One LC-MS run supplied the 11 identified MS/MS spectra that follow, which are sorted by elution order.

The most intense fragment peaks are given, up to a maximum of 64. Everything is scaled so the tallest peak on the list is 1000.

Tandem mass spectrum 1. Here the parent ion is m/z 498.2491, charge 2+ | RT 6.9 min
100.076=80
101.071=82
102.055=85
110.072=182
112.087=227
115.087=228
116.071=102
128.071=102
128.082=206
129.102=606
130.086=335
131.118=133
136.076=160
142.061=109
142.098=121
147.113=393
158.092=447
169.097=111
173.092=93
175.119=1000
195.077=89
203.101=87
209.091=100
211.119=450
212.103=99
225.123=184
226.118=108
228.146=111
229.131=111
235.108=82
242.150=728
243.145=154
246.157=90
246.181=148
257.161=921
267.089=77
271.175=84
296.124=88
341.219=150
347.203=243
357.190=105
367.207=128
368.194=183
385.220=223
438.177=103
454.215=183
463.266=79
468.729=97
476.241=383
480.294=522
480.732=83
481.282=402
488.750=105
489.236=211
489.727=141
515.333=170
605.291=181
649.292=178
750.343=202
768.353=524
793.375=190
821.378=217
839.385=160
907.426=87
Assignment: ARYEETAR - secure
Annotation: 175.12 [y1], 246.16 [y2], 347.20 [y3], 476.24 [y4], 605.29 [y5], 768.35 [y6], 228.15 [b2], 649.29 [b5], 750.34 [b6], 821.38 [b7], 158.09 [y1-NH3], 229.13 [y2-NH3], 907.43 [y7-NH3], 454.22 [y7-NH3²⁺], 211.12 [b2-NH3], 489.24 [precursor-H2O²⁺], 102.06 [Imm-E], 112.09 [Imm-R-NH3], 136.08 [Imm-Y]

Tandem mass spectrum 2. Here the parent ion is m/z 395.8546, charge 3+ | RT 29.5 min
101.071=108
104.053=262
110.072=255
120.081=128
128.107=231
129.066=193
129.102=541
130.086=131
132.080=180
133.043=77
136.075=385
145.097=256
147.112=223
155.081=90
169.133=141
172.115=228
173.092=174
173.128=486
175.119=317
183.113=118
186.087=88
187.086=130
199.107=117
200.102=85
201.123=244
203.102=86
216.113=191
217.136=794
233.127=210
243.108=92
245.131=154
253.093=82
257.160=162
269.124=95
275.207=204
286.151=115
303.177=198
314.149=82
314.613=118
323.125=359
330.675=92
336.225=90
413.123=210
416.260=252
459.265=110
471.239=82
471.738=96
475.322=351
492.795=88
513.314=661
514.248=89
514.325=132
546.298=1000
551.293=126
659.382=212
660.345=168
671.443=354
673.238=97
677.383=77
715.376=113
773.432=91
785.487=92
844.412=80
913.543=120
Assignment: C(cam)DHPYPLQR - secure
Annotation: 175.12 [y1], 303.18 [y2], 416.26 [y3], 513.31 [y4], 257.16 [y4²⁺], 773.43 [y6], 413.12 [b3], 673.24 [b5], 286.15 [y2-NH3], 133.04 [a1], 101.07 [Imm-Q], 110.07 [Imm-H], 136.08 [Imm-Y]

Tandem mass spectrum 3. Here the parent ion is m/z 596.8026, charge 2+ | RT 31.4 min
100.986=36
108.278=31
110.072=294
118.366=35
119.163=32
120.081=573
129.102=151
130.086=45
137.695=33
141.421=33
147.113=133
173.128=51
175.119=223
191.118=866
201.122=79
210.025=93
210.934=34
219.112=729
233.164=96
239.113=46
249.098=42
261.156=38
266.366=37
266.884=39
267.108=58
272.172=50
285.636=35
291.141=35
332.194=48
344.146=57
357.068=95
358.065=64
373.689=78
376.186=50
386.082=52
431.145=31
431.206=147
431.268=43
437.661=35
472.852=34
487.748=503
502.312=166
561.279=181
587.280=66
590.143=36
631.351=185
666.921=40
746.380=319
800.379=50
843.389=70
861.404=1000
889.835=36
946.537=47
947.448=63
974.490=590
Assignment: AFIDDEAQKR - secure
Annotation: 175.12 [y1], 431.27 [y3], 502.31 [y4], 631.35 [y5], 746.38 [y6], 373.69 [y6²⁺], 861.40 [y7], 431.21 [y7²⁺], 974.49 [y8], 487.75 [y8²⁺], 561.28 [y9²⁺], 219.11 [b2], 332.19 [b3], 843.39 [y7-H2O], 191.12 [a2], 344.15 [int(IDD)], 376.19 [int(FID)], 120.08 [Imm-F]

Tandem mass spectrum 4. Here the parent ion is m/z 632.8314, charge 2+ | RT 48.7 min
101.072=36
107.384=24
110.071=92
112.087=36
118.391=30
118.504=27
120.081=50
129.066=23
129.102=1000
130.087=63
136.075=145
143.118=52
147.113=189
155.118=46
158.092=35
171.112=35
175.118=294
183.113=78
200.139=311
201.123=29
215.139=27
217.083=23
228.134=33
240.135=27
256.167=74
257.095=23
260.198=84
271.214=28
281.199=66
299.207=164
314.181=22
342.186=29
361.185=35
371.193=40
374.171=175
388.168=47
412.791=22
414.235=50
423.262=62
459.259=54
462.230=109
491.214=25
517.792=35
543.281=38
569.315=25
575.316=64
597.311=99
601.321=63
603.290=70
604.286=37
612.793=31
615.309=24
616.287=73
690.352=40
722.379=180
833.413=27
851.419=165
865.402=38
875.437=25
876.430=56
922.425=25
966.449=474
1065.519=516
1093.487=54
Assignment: AKVDEFITADR - secure
Annotation: 175.12 [y1], 361.19 [y3], 462.23 [y4], 575.32 [y5], 722.38 [y6], 851.42 [y7], 966.45 [y8], 1065.52 [y9], 597.31 [y10²⁺], 200.14 [b2], 299.21 [b3], 414.24 [b4], 543.28 [b5], 690.35 [b6], 158.09 [y1-NH3], 833.41 [y7-H2O], 183.11 [b2-NH3], 281.20 [b3-H2O], 271.21 [a3], 215.14 [int(IT)], 491.21 [int(VDEF)], 112.09 [Imm-R-NH3], 120.08 [Imm-F]

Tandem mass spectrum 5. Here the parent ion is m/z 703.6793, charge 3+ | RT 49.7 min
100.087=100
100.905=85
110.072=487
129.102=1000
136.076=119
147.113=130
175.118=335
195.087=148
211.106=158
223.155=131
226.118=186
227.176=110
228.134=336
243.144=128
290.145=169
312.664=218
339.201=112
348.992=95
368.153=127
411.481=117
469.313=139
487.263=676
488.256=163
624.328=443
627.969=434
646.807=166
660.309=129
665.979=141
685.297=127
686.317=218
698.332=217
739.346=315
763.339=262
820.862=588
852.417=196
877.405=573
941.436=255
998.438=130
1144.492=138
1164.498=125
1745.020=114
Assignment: LNKLDDNSDELLDHPSQR - secure
Annotation: 175.12 [y1], 487.26 [y4], 624.33 [y5], 312.66 [y5²⁺], 739.35 [y6], 852.42 [y7], 763.34 [y13²⁺], 820.86 [y14²⁺], 877.41 [y15²⁺], 941.44 [y16²⁺], 627.97 [y16³⁺], 665.98 [y17³⁺], 228.13 [b2], 469.31 [b4], 1144.49 [b10], 211.11 [b2-NH3], 339.20 [b3-NH3], 998.44 [b9-NH3], 227.18 [int(LL)], 243.14 [int(NK)], 110.07 [Imm-H]

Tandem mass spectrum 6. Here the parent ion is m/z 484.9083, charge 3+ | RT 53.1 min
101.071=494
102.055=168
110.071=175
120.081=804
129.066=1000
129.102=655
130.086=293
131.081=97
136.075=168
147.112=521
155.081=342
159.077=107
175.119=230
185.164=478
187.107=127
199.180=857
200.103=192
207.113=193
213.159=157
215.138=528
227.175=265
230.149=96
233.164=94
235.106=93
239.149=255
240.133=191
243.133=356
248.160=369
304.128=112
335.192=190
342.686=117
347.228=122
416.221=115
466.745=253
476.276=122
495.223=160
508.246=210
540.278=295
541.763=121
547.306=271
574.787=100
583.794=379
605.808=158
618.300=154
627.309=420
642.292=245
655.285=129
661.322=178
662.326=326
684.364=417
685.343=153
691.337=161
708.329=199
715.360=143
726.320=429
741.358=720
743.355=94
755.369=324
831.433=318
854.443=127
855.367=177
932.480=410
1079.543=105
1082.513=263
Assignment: AGASSFTFHAEVTK - secure
Annotation: 147.11 [y1], 248.16 [y2], 347.23 [y3], 547.31 [y5], 684.36 [y6], 342.69 [y6²⁺], 831.43 [y7], 416.22 [y7²⁺], 932.48 [y8], 466.75 [y8²⁺], 1079.54 [y9], 540.28 [y9²⁺], 583.79 [y10²⁺], 627.31 [y11²⁺], 691.34 [y13²⁺], 129.07 [b2], 200.10 [b3], 129.10 [y1-H2O], 130.09 [y1-NH3], 230.15 [y2-H2O], 574.79 [y10-H2O²⁺], 618.30 [y11-H2O²⁺], 101.07 [a2], 131.08 [int(AS-CO)], 159.08 [int(AS)], 207.11 [int(SF-CO)], 235.11 [int(SF)], 102.06 [Imm-E], 110.07 [Imm-H], 120.08 [Imm-F]

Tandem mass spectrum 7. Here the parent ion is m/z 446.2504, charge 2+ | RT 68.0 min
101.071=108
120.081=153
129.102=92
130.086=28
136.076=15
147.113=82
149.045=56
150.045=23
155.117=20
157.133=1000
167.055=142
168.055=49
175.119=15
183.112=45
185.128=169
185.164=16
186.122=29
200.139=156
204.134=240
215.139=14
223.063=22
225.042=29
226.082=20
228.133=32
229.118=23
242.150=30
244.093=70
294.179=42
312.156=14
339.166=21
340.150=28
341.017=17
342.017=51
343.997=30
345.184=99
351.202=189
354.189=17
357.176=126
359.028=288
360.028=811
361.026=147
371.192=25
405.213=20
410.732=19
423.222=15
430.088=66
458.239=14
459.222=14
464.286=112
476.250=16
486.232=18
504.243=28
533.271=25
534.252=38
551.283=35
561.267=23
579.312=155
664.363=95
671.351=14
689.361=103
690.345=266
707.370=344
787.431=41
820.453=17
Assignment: AIQDLFGK - secure
Annotation: 147.11 [y1], 204.13 [y2], 351.20 [y3], 464.29 [y4], 579.31 [y5], 707.37 [y6], 354.19 [y6²⁺], 820.45 [y7], 410.73 [y7²⁺], 185.13 [b2], 129.10 [y1-H2O], 130.09 [y1-NH3], 186.12 [y2-H2O], 689.36 [y6-H2O], 690.35 [y6-NH3], 345.18 [y6-H2O²⁺], 157.13 [a2], 229.12 [int(DL)], 242.15 [int(IQ)], 244.09 [int(QD)], 357.18 [int(IQD)], 504.24 [int(QDLF)], 101.07 [Imm-Q], 120.08 [Imm-F]

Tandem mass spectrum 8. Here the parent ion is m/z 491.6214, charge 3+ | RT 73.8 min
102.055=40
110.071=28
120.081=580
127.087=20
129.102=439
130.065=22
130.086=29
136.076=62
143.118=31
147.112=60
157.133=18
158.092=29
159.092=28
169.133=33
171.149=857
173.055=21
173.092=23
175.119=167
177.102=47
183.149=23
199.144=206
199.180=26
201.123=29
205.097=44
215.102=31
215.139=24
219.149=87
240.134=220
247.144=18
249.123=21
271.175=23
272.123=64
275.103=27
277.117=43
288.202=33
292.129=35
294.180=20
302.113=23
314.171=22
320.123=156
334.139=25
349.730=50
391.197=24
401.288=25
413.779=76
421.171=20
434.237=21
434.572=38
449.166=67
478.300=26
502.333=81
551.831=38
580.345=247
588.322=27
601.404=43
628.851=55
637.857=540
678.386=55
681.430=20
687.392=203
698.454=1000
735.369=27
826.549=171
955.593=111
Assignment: VVDGFEKPVTLLR - secure
Annotation: 175.12 [y1], 288.20 [y2], 401.29 [y3], 502.33 [y4], 601.40 [y5], 698.45 [y6], 349.73 [y6²⁺], 826.55 [y7], 413.78 [y7²⁺], 955.59 [y8], 478.30 [y8²⁺], 551.83 [y9²⁺], 580.35 [y10²⁺], 637.86 [y11²⁺], 687.39 [y12²⁺], 199.14 [b2], 314.17 [b3], 158.09 [y1-NH3], 271.18 [y2-NH3], 681.43 [y6-NH3], 628.85 [y11-H2O²⁺], 678.39 [y12-H2O²⁺], 171.15 [a2], 173.06 [int(DG)], 177.10 [int(GF-CO)], 201.12 [int(VT)], 205.10 [int(GF)], 215.10 [int(VD)], 215.14 [int(TL)], 249.12 [int(FE-CO)], 272.12 [int(VDG)], 277.12 [int(FE)], 320.12 [int(DGF)], 334.14 [int(GFE)], 449.17 [int(DGFE)], 102.06 [Imm-E], 120.08 [Imm-F]

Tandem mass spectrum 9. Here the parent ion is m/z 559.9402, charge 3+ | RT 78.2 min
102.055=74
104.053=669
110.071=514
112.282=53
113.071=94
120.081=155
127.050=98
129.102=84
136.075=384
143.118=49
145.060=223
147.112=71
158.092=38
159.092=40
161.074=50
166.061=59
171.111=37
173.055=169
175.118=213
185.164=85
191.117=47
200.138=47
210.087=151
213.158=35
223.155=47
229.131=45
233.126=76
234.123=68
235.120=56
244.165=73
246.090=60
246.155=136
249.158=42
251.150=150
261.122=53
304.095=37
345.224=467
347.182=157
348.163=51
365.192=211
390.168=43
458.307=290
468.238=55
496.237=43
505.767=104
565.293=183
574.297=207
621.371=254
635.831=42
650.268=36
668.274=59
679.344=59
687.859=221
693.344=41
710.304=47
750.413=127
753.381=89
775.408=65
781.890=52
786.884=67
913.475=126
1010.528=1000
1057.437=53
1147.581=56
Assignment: DGMNLHPYEYIVAR - secure
Annotation: 175.12 [y1], 246.16 [y2], 345.22 [y3], 458.31 [y4], 621.37 [y5], 750.41 [y6], 913.48 [y7], 1010.53 [y8], 505.77 [y8²⁺], 1147.58 [y9], 574.30 [y9²⁺], 687.86 [y11²⁺], 753.38 [y12²⁺], 781.89 [y13²⁺], 173.06 [b2], 304.10 [b3], 668.27 [b6], 1057.44 [b9], 158.09 [y1-NH3], 229.13 [y2-NH3], 565.29 [y9-H2O²⁺], 679.34 [y11-NH3²⁺], 650.27 [b6-H2O], 145.06 [a2], 143.12 [int(VA-CO)], 171.11 [int(VA)], 185.16 [int(IV-CO)], 213.16 [int(IV)], 223.16 [int(LH-CO)], 233.13 [int(PY-CO)], 235.12 [int(HP)], 246.09 [int(MN)], 251.15 [int(LH)], 261.12 [int(PY)], 365.19 [int(NLH)], 390.17 [int(PYE)], 102.06 [Imm-E], 104.05 [Imm-M], 110.07 [Imm-H], 136.08 [Imm-Y]

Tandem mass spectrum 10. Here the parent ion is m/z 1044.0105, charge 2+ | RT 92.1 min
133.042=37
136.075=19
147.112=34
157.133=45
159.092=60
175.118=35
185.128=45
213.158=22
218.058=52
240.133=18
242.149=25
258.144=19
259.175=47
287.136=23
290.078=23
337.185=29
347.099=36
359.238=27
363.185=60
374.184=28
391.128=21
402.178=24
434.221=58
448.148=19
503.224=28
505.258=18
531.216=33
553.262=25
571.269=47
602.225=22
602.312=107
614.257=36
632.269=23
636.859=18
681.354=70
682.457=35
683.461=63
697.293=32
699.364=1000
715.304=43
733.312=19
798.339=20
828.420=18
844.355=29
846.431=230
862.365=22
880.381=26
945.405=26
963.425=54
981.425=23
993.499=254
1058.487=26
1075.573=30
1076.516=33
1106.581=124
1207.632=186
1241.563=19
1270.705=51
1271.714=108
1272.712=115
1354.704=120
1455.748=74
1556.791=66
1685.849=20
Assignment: ALGC(cam)ETTFTIFFPPAASEK - secure
Annotation: 147.11 [y1], 363.19 [y3], 434.22 [y4], 505.26 [y5], 602.31 [y6], 699.36 [y7], 846.43 [y8], 993.50 [y9], 1106.58 [y10], 1207.63 [y11], 1354.70 [y12], 1455.75 [y13], 1556.79 [y14], 1685.85 [y15], 185.13 [b2], 242.15 [b3], 402.18 [b4], 531.22 [b5], 632.27 [b6], 733.31 [b7], 880.38 [b8], 981.43 [b9], 258.14 [y2-H2O], 681.35 [y7-H2O], 828.42 [y8-H2O], 614.26 [b6-H2O], 715.30 [b7-H2O], 862.37 [b8-H2O], 963.43 [b9-H2O], 1076.52 [b10-H2O], 157.13 [a2], 374.18 [a4], 503.22 [a5], 218.06 [int(GC(cam))], 240.13 [int(PAA)], 290.08 [int(C(cam)E)], 337.19 [int(PPAA)], 347.10 [int(GC(cam)E)], 391.13 [int(C(cam)ET)], 448.15 [int(GC(cam)ET)], 553.26 [int(PPAASE)], 133.04 [Imm-C(cam)]

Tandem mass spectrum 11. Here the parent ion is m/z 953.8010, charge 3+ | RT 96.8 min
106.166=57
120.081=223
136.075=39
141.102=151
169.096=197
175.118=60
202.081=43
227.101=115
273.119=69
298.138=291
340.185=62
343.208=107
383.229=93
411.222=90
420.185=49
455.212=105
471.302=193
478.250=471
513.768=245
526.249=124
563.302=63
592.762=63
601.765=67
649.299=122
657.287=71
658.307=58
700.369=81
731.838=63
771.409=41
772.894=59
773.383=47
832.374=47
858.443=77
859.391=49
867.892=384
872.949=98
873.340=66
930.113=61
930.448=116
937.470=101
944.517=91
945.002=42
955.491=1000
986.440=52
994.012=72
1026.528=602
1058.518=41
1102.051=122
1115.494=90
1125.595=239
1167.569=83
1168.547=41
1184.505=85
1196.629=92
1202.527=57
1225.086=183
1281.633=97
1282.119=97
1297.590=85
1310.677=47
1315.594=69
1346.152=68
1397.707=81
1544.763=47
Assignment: APEIDMSELESLFSNAVAPSAGGDKPAR - secure
Annotation: 175.12 [y1], 343.21 [y3], 471.30 [y4], 700.37 [y7], 771.41 [y8], 858.44 [y9], 955.49 [y10], 478.25 [y10²⁺], 1026.53 [y11], 513.77 [y11²⁺], 1125.60 [y12], 563.30 [y12²⁺], 1196.63 [y13], 1310.68 [y14], 1397.71 [y15], 1544.76 [y16], 772.89 [y16²⁺], 872.95 [y18²⁺], 937.47 [y19²⁺], 994.01 [y20²⁺], 1102.05 [y22²⁺], 1167.57 [y23²⁺], 1225.09 [y24²⁺], 1281.63 [y25²⁺], 1346.15 [y26²⁺], 930.11 [y27³⁺], 169.10 [b2], 298.14 [b3], 411.22 [b4], 526.25 [b5], 657.29 [b6], 986.44 [b9], 1115.49 [b10], 1202.53 [b11], 1315.59 [b12], 1184.51 [b11-H2O], 1297.59 [b12-H2O], 141.10 [a2], 383.23 [a4], 202.08 [int(SN)], 227.10 [int(PE)], 273.12 [int(SNA)], 340.19 [int(PEI)], 420.19 [int(FSNA)], 455.21 [int(PEID)], 120.08 [Imm-F], 930.45 [y27³⁺ M+1]

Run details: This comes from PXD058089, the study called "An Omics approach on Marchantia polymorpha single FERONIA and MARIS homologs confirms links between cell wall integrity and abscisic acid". Organism of origin: Marchantia polymorpha. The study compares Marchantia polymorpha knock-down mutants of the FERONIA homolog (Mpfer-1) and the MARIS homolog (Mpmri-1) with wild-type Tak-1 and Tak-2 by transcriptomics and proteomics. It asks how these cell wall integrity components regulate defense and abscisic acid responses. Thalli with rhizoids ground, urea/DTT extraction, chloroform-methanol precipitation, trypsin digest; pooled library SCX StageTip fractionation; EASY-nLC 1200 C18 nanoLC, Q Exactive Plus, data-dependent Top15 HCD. Sample details: run type: fraction series; material: thallus with rhizoids; pooled conditions: Tak-1, Tak-2, Mpfer-1, Mpmri-1; extract: strong cation exchange fractionation; fraction: SCX fraction 8. Proteins were subjected to digestion with trypsin. The instrument was Q Exactive Plus, and the fragmentation method was HCD.